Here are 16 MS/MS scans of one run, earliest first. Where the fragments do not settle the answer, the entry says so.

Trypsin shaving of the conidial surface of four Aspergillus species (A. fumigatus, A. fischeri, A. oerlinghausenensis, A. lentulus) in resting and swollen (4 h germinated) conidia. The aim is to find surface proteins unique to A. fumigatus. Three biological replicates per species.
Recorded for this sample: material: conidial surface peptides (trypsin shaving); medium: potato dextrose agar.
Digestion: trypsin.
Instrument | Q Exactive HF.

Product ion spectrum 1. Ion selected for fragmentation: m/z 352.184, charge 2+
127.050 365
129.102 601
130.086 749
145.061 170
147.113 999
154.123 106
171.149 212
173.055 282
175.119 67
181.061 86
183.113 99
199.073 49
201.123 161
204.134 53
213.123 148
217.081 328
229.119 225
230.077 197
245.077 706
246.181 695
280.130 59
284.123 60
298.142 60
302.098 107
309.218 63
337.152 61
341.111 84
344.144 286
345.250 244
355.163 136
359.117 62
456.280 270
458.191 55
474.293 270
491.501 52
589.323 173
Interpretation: GGDEVVK (high)
Share of listed intensity explained: 80%; Backbone bonds with an ion: 5 of 6; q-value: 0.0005; Termini: one end was not made by the enzyme
Fragment matches:
147.113,y1
246.181,y2
345.250,y3
474.293,y4
589.323,y5
230.077,b3
359.117,b4
458.191,b5
129.102,y1-H2O
130.086,y1-NH3
456.280,y4-H2O
341.111,b4-H2O
145.061,GD-CO internal
173.055,GD internal
201.123,EV-CO internal
217.081,DE-CO internal
229.119,EV internal
245.077,DE internal
302.098,GDE internal
344.144,DEV internal

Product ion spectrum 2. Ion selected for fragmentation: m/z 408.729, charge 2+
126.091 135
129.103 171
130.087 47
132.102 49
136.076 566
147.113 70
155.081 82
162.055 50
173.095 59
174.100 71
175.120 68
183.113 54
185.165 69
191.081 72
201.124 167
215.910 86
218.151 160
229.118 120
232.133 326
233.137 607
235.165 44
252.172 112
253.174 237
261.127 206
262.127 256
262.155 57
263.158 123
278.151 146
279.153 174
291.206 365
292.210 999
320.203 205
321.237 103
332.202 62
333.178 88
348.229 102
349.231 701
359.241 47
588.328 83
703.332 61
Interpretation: none found

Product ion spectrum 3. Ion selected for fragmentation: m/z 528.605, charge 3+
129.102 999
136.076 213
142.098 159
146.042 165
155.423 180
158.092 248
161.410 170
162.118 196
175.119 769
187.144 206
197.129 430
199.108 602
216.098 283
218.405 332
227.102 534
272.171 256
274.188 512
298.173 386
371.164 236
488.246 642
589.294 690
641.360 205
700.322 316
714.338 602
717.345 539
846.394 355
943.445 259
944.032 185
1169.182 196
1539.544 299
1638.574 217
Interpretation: SQKPVTPEQGEEVR (high)
Share of listed intensity explained: 40%; Backbone bonds with an ion: 7 of 13; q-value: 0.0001; Termini: one end was not made by the enzyme
Fragment matches:
175.119,y1
274.188,y2
589.294,y5
717.345,y6
846.394,y7
943.445,y8
216.098,b2
641.360,b6
158.092,y1-NH3
700.322,y6-NH3
298.173,PVT internal

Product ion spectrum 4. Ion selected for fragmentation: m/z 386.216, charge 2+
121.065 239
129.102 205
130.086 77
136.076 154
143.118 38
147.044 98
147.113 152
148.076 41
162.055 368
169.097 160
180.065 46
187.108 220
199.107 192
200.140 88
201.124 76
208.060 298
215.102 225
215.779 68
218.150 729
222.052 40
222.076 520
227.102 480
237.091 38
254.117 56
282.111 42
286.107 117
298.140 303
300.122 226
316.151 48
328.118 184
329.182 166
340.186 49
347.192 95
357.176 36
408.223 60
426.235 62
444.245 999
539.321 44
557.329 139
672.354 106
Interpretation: VDIPEAK (high)
Share of listed intensity explained: 61%; Backbone bonds with an ion: 6 of 6; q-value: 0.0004; Termini: one end was not made by the enzyme
Fragment matches:
147.113,y1
218.150,y2
347.192,y3
444.245,y4
557.329,y5
672.354,y6
215.102,b2
129.102,y1-H2O
130.086,y1-NH3
200.140,y2-H2O
201.124,y2-NH3
329.182,y3-H2O
426.235,y4-H2O
539.321,y5-H2O
187.108,a2
199.107,PE-CO internal
227.102,PE internal
298.140,PEA internal
340.186,IPE internal

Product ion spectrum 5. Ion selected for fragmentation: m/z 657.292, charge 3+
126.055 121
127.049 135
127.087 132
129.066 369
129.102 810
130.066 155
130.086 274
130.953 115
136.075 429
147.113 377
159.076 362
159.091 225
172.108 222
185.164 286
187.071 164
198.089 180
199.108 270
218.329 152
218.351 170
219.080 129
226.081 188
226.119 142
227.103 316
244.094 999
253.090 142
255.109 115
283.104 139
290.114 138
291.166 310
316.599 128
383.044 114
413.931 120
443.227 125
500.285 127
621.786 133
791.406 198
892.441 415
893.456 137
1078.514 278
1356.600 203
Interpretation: AGDAGNGADYWTSRQEGSK (fairly high)
Share of listed intensity explained: 59%; Backbone bonds with an ion: 8 of 18; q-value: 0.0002; Termini: one end was not made by the enzyme
Fragment matches:
147.113,y1
291.166,y3
791.406,y7
892.441,y8
1078.514,y9
1356.600,y11
129.066,b2
244.094,b3
129.102,y1-H2O
130.086,y1-NH3
226.081,b3-H2O
159.076,DA-CO internal
187.071,DA internal
136.075,imm(Y)
159.091,imm(W)

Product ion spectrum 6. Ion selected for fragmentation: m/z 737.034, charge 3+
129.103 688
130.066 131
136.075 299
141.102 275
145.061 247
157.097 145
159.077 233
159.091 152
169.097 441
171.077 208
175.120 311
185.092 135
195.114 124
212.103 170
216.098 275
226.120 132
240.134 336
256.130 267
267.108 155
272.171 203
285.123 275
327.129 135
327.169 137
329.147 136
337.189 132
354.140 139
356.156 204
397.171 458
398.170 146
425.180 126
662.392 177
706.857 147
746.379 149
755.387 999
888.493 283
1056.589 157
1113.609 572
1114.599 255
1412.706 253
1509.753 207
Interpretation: SGASASPAAPPSN[+0.9840]GPAPEKYVPR (fairly high)
Share of listed intensity explained: 76%; Backbone bonds with an ion: 10 of 22; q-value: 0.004
Fragment matches:
175.120,y1
272.171,y2
662.392,y5
888.493,y7
1056.589,y9
1113.609,y10
1412.706,y13
706.857,y13^2
1509.753,y14
755.387,y14^2
145.061,b2
216.098,b3
746.379,y14-H2O^2
285.123,b4-H2O
356.156,b5-H2O
141.102,PA-CO internal
157.097,SP-CO internal
159.077,AS internal
169.097,PA internal
185.092,SP internal
195.114,PP internal
226.120,GPA internal
240.134,PAA internal
256.130,ASP internal
327.169,ASPA internal
337.189,PAAP internal
397.171,PPSN[+0.9840] internal
136.075,imm(Y)

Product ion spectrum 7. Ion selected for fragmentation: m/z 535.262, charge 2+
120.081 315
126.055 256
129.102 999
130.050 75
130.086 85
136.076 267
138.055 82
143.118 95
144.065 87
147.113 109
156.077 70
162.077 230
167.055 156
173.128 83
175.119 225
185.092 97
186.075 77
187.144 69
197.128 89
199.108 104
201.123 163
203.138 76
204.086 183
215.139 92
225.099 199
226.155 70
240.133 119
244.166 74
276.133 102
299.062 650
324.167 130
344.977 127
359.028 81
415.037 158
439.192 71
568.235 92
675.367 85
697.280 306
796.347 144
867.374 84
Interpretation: SHVDEEVAIA (high)
Share of listed intensity explained: 17%; Backbone bonds with an ion: 7 of 9; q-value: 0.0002; Termini: one end was not made by the enzyme
Fragment matches:
203.138,y2
225.099,b2
324.167,b3
439.192,b4
568.235,b5
697.280,b6
796.347,b7
867.374,b8

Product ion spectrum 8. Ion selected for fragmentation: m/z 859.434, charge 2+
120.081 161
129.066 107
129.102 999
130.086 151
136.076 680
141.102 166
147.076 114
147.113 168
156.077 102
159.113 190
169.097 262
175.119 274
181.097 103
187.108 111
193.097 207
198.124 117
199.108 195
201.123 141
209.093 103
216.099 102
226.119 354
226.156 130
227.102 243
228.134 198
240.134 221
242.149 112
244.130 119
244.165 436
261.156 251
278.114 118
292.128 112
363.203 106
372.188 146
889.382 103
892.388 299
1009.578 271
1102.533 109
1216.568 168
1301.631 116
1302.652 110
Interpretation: GGGSQFSRDPLNLQNK (fairly high)
Share of listed intensity explained: 31%; Backbone bonds with an ion: 5 of 15; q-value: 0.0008; Termini: one end was not made by the enzyme
Fragment matches:
147.113,y1
261.156,y2
892.388,b9
1102.533,b11
1216.568,b12
129.102,y1-H2O
130.086,y1-NH3
244.130,y2-NH3
372.188,y3-NH3
120.081,imm(F)

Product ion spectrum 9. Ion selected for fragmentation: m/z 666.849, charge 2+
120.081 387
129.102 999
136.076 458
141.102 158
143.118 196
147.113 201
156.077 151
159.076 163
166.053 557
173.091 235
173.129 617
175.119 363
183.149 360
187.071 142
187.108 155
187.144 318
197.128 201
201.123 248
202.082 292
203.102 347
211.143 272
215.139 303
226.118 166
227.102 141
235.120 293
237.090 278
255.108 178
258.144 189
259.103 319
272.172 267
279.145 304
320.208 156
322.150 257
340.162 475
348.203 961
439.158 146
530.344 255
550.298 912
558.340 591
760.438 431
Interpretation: SNGQSVPIPLHPS (low); else SNGQSVPIPIHPS (low)
I/L variants: identical fragment masses.
Fragment matches (top candidate):
203.102,y2
340.162,y3
550.298,y5
760.438,y7
202.082,b2
259.103,b3
322.150,y3-H2O
348.203,PLH internal
558.340,PIPLH internal

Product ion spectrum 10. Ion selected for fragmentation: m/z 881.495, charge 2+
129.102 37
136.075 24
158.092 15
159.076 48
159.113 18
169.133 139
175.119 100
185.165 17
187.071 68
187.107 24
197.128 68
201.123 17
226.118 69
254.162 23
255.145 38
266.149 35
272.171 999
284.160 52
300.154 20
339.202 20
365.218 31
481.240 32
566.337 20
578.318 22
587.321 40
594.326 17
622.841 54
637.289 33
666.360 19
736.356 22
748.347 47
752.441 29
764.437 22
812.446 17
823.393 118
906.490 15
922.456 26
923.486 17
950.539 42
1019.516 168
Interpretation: VSPQIARPTPPSQALVT (medium)
Fragment matches:
812.446,y8
187.107,b2
284.160,b3
752.441,b7
950.539,b9
201.123,y2-H2O
266.149,b3-H2O
159.113,a2

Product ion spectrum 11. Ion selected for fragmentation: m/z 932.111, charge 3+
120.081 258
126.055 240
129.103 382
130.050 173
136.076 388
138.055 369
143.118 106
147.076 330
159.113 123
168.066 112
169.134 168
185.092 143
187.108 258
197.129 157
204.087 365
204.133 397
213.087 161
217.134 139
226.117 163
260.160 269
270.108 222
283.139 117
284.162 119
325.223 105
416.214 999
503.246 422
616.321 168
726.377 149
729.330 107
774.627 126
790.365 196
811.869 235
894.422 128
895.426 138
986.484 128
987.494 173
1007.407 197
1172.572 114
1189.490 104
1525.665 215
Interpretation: VSPVKNAESPYPPFGGASDYDLSPDGK (fairly high)
Share of listed intensity explained: 58%; Backbone bonds with an ion: 9 of 26; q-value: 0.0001; Termini: one end was not made by the enzyme
Fragment matches:
204.133,y2
416.214,y4
503.246,y5
616.321,y6
894.422,y8
1525.665,y15
811.869,y16^2
187.108,b2
284.162,b3
129.103,y1-H2O
159.113,a2
169.134,PV-CO internal
185.092,SP internal
197.129,PV internal
213.087,PD internal
270.108,PDG internal
325.223,PVK internal
120.081,imm(F)
136.076,imm(Y)
895.426,y8 M+1

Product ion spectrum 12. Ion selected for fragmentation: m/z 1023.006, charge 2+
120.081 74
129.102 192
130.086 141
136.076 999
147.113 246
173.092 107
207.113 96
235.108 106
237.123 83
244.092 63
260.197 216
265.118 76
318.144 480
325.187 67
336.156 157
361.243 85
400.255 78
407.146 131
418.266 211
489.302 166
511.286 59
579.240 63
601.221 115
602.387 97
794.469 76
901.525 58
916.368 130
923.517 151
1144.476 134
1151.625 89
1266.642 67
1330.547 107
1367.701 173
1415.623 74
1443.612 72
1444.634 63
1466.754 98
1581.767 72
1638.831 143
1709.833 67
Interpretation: ATYAGDVTDIDEGILAGTLK with a sodium ion in place of a proton (+21.982 Da) (unlocalised) (fairly high)
Fragment matches:
147.113,y1
260.197,y2
361.243,y3
418.266,y4
489.302,y5
602.387,y6
901.525,y9
1266.642,y12
1367.701,y13
1466.754,y14
1638.831,y16
1709.833,y17
173.092,b2
336.156,b3
579.240,b6
916.368,b9
1144.476,b11
1330.547,b13
1443.612,b14
129.102,y1-H2O
130.086,y1-NH3
400.255,y4-H2O
318.144,b3-H2O
1415.623,a14
207.113,YA-CO internal
235.108,YA internal
237.123,TY-CO internal
244.092,AGD internal
265.118,TY internal
136.076,imm(Y)

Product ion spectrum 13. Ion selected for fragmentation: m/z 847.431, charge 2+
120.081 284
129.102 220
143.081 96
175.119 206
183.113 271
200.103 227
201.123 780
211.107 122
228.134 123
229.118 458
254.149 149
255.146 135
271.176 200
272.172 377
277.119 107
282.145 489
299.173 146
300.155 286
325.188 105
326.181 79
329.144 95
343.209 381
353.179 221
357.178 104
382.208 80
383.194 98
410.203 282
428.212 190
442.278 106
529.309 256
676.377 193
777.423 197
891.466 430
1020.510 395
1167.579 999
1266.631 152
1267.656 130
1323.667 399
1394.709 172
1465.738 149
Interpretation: EVAAGVFENTFSVAPR (medium)
Fragment matches:
175.119,y1
272.172,y2
343.209,y3
442.278,y4
529.309,y5
676.377,y6
777.423,y7
891.466,y8
1020.510,y9
1167.579,y10
1323.667,y12
1394.709,y13
1465.738,y14
229.118,b2
300.155,b3
428.212,b5
255.146,y2-NH3
326.181,y3-NH3
211.107,b2-H2O
282.145,b3-H2O
353.179,b4-H2O
410.203,b5-H2O
201.123,a2
143.081,AA internal
200.103,AAG internal
228.134,AGV internal
277.119,FE internal
299.173,VAAG internal
120.081,imm(F)

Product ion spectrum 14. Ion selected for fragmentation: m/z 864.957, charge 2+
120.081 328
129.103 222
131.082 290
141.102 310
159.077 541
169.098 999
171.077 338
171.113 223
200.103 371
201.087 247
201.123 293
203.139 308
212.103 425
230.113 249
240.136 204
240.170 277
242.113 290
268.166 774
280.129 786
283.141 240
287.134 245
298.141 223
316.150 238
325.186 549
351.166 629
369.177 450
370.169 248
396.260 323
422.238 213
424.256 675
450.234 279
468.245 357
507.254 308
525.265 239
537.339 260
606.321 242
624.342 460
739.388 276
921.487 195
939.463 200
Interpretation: EAPAVGVISDISAQTSAL (fairly high)
Share of listed intensity explained: 52%; Backbone bonds with an ion: 7 of 17; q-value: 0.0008; Termini: one end was not made by the enzyme
Fragment matches:
203.139,y2
201.087,b2
298.141,b3
369.177,b4
468.245,b5
525.265,b6
624.342,b7
280.129,b3-H2O
351.166,b4-H2O
450.234,b5-H2O
507.254,b6-H2O
606.321,b7-H2O
240.136,APA internal
268.166,PAV internal
287.134,SAQ internal
316.150,ISD internal
325.186,PAVG internal
424.256,PAVGV internal
537.339,PAVGVI internal

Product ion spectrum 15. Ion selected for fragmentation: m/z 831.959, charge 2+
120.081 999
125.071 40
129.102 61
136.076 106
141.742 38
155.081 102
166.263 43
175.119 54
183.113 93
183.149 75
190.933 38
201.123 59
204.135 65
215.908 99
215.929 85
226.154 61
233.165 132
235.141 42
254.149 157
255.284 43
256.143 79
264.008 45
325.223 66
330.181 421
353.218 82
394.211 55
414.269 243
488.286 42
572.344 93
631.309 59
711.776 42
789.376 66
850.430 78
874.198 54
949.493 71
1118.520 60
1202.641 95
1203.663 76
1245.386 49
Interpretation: LSFIPGVVYDSAPIGK (fairly high)
Share of listed intensity explained: 67%; Backbone bonds with an ion: 7 of 15; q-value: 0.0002; Termini: one end was not made by the enzyme
Fragment matches:
204.135,y2
414.269,y4
572.344,y6
850.430,y8
949.493,y9
1202.641,y12
201.123,b2
129.102,y1-H2O
183.113,b2-H2O
330.181,b3-H2O
155.081,PG internal
254.149,PGV internal
353.218,PGVV internal
631.309,PGVVYD internal
120.081,imm(F)
136.076,imm(Y)

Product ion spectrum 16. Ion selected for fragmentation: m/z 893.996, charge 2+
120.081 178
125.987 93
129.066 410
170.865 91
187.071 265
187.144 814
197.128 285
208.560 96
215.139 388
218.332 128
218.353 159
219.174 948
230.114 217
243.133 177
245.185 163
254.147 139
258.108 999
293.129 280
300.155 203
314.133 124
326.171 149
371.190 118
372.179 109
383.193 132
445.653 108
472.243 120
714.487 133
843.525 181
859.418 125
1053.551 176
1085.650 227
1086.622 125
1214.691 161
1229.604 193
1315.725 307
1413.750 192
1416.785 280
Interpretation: AGELTTEELERIVTIL (high)
Share of listed intensity explained: 41%; Backbone bonds with an ion: 10 of 15; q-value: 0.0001; Termini: one end was not made by the enzyme
Fragment matches:
245.185,y2
714.487,y6
843.525,y7
1085.650,y9
1214.691,y10
1315.725,y11
1416.785,y12
129.066,b2
258.108,b3
371.190,b4
472.243,b5
1229.604,b11
230.114,a3
300.155,GEL internal